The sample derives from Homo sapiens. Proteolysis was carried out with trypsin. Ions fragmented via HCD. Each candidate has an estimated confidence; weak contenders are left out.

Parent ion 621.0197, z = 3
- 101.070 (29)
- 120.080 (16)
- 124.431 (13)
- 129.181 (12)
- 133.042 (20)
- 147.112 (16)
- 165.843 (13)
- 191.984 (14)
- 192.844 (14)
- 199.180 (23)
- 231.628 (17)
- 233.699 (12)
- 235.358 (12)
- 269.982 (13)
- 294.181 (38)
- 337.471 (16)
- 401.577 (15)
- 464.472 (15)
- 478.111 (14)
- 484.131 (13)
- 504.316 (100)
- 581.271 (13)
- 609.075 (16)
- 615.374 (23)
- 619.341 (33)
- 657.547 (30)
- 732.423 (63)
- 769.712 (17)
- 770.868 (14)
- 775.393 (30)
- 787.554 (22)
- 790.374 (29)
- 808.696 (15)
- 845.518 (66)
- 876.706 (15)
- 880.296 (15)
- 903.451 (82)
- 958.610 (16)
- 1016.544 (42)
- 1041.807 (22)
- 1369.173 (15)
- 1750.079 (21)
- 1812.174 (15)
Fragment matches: 147.112 is y1 +K, 294.181 is y2 +F, 504.316 is y4 +PI, 619.341 is y5 +D, 732.423 is y6 +L, 845.518 is y7 +I, 958.610 is y8 +L, 775.393 is b6, 903.451 is b7 +Q, 1016.544 is b8 +L, 101.070 is imm Q, 120.080 is imm F, 133.042 is imm C(cam)
Candidates, best first:
#1 LPRTFC(cam)QLILDPIFK 99%
Modified residues: carbamidomethylation on C6; Chemical formula: C88H141N21O21S; Monoisotopic mass: 1860.0332 Da; Precursor error: +2.2 ppm; Share of listed intensity explained: 53%; Protein: Elongation factor 2 (EEF2, P13639); Position in protein: 285-299; Species: Homo sapiens; Measured neutral mass: 1860.037 Da